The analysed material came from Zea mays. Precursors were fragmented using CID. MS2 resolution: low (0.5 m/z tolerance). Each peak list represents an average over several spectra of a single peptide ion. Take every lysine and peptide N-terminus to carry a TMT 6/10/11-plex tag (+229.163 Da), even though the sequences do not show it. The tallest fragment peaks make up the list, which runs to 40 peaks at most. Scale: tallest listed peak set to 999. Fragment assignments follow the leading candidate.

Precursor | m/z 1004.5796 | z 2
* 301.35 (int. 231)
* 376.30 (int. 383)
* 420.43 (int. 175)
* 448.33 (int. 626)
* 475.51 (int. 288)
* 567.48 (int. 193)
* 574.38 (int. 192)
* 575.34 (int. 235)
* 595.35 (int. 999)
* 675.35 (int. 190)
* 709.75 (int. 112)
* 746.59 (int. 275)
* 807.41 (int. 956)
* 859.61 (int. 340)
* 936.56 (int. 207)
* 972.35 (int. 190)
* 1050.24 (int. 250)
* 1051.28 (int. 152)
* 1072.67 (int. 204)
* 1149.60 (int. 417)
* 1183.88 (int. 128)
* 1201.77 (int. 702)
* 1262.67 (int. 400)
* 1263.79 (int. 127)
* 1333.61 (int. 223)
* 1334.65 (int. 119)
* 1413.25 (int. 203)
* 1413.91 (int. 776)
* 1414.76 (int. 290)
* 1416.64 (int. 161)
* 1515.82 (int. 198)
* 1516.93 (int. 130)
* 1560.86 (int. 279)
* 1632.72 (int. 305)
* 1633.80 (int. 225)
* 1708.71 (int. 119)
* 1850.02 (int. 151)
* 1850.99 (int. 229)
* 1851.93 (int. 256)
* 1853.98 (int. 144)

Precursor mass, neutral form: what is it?
The m/z less the proton mass (1.00728), all multiplied by 2, is 2007.145 Da.

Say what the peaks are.
y1 (376.30), y2 (475.51), y3 (574.38), y5 (746.59), y6 (859.61), y8 (1072.67), y9 (1201.77), y11 (1413.91), y12 (1560.86), b1 (301.35), b2 (448.33), b3 (595.35), b5 (807.41), b6 (936.56), b8 (1149.60), b9 (1262.67), b10 (1333.61), b13 (1632.72), b12-18 (1515.82), a2 (420.43), a3 (567.48), y4 or b4-17 (675.35), b9 M+1 (1263.79), b10 M+1 (1334.65), y11 M+1 (1414.76), b12-18 M+1 (1516.93), b13 M+1 (1633.80)

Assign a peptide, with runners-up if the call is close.
AFFPDENVLATVVK
How sure: near certain, 99%

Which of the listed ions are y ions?
y1, y2, y3, y5, y6, y8, y9, y11 and y12.

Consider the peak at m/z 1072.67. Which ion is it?
The m/z 1072.67 peak is y8, meaning the last 8 residues (NVLATVVK), charge 1+.